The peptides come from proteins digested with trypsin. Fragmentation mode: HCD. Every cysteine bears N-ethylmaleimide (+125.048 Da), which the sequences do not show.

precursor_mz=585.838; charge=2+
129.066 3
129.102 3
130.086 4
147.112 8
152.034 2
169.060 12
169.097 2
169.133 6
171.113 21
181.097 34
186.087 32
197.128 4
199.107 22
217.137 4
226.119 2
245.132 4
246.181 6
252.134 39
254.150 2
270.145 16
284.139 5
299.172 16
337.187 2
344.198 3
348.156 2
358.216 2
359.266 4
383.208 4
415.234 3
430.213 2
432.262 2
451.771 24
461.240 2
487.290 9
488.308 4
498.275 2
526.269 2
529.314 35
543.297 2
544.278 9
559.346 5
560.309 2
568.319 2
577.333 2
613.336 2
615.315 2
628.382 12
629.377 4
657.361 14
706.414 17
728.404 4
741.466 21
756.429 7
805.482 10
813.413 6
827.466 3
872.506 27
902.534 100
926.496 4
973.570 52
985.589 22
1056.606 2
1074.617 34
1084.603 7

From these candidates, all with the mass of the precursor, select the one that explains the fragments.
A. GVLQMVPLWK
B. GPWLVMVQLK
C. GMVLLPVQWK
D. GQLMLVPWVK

Option: D; peptide: GQLMLVPWVK. How many b and y ions does each candidate match? 1 for A, 1 for B, 3 for C and 12 for D.

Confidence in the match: high, 99%
Assignments:
m/z 529.314: y4
m/z 186.087: b2
m/z 872.506: y7
m/z 985.589: y8
m/z 741.466: y6
m/z 299.172: b3
m/z 169.060: b2-NH3
m/z 628.382: y5
m/z 147.112: y1
m/z 246.181: y2
m/z 383.208: internal-VPW
m/z 130.086: y1-NH3
m/z 415.234: y3-NH3
m/z 344.198: internal-MLV
m/z 129.102: y1-H2O
m/z 430.213: b4
m/z 432.262: y3
m/z 526.269: b5-NH3
m/z 358.216: internal-LML
m/z 543.297: b5